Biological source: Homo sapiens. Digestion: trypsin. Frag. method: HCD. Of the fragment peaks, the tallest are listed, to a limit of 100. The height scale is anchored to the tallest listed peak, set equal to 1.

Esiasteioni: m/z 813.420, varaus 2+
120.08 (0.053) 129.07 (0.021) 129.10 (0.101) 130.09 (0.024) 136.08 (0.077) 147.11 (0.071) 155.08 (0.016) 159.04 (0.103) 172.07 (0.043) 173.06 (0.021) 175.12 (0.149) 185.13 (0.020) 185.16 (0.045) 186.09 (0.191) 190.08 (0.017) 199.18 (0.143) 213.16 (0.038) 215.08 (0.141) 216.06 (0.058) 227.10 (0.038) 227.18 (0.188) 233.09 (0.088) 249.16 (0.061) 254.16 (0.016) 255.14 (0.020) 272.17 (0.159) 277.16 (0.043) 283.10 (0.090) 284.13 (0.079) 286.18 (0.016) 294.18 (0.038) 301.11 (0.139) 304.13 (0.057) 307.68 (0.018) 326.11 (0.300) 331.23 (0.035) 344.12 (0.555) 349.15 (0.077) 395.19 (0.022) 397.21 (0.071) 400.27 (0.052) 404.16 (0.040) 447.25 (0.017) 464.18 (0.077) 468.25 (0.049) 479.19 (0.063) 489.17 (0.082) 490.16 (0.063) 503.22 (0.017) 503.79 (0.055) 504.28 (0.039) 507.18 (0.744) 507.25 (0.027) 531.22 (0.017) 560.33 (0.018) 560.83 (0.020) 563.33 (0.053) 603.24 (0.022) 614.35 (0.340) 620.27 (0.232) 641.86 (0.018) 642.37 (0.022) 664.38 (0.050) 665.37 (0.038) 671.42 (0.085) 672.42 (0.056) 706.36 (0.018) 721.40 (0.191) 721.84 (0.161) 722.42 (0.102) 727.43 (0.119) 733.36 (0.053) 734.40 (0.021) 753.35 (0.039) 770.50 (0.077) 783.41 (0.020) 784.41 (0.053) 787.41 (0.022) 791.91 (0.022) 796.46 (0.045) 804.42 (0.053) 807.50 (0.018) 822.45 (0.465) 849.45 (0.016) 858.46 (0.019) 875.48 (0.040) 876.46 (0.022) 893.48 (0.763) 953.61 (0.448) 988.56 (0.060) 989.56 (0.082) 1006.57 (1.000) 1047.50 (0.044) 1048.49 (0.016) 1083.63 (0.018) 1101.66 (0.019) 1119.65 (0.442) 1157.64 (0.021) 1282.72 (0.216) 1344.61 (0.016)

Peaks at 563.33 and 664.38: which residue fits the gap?
The difference is 101.05, which corresponds to threonine (T), residue mass 101.05.

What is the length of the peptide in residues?
14 residues in total.

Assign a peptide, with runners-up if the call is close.
(carb)-DGQYILATGTYKPR
Est. probability: 99%

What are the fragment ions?
1006.57: y9 | 893.48: y8 | 507.18: b4 | 344.12: b3 | 822.45: y7 | 1119.65: y10 | 326.11: b3-H2O | 620.27: b5 | 1282.72: y11 | 186.09: GQ internal | 721.40: y6 | 227.18: IL internal | 272.17: y2 | 175.12: y1 | 199.18: IL-CO internal | 159.04: b1 | 489.17: b4-H2O | 349.15: GQY internal | 136.08: Imm-Y | 479.19: a4 | 490.16: b4-NH3 | 249.16: YI-CO internal | 988.56: y9-H2O | 216.06: b2 | 503.79: y9^2 | 733.36: b6 | 804.42: prec-H2O^2 | 563.33: y4 | 400.27: y3 | 664.38: y5 | 277.16: YI internal | 875.48: y8-H2O | 642.37: y11^2+i | 876.46: y8-NH3 | 603.24: b5-NH3 | 734.40: y13^2 | 255.14: y2-NH3 | 185.13: LA internal | 560.83: y10^2+i | 560.33: y10^2 | 641.86: y11^2 | 447.25: y8^2 | 254.16: y2-H2O | 286.18: LAT internal

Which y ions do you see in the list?
y1, y2, y3, y4, y5, y6, y7, y8, y9, y10, y11 and y13.

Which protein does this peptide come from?
Nucleolar protein 10 (NOL10, Q9BSC4), residues 63 to 76.